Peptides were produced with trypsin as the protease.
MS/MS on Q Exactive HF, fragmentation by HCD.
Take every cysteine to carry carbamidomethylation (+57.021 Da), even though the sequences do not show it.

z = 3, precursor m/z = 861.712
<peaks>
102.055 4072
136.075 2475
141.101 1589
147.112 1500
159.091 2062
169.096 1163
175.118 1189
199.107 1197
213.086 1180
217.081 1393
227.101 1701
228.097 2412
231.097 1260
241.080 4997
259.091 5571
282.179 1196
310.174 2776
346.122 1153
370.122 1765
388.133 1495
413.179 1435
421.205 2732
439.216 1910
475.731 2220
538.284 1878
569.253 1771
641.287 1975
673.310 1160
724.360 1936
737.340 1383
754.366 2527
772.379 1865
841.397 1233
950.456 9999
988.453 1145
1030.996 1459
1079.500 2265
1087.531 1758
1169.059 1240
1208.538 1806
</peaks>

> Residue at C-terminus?
K = lysine.

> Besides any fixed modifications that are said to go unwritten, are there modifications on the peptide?
The answer is no.

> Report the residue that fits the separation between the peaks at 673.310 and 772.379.
With a residue mass of 99.068, valine (V) matches the gap of 99.069.

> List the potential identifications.
QPTSATSVSEEEEEEPEWVEYK [secure, 99%]

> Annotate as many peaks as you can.
102.06 (imm. E), 136.08 (imm. Y), 147.11 (y(1)+), 159.09 (imm. W), 199.11 (int(PT)), 217.08 (int(SE)), 227.10 (int(EP)), 231.10 (int(EE-CO)), 241.08 (int(EE-H2O)), 259.09 (int(EE)), 310.17 (y(2)+), 346.12 (int(SEE)), 370.12 (int(EEE-H2O)), 388.13 (int(EEE)), 413.18 (int(PEW)), 421.21 (y(3)-H2O+), 439.22 (y(3)+), 475.73 (y(7)++), 538.28 (y(4)+), 569.25 (b(6)-NH3+), 641.29 (int(PEWVE)), 673.31 (b(7)+), 724.36 (y(5)+), 754.37 (b(8)-H2O+), 772.38 (b(8)+), 841.40 (b(9)-H2O+), 950.46 (y(7)+), 988.45 (b(10)+), 1079.50 (y(8)+), 1208.54 (y(9)+)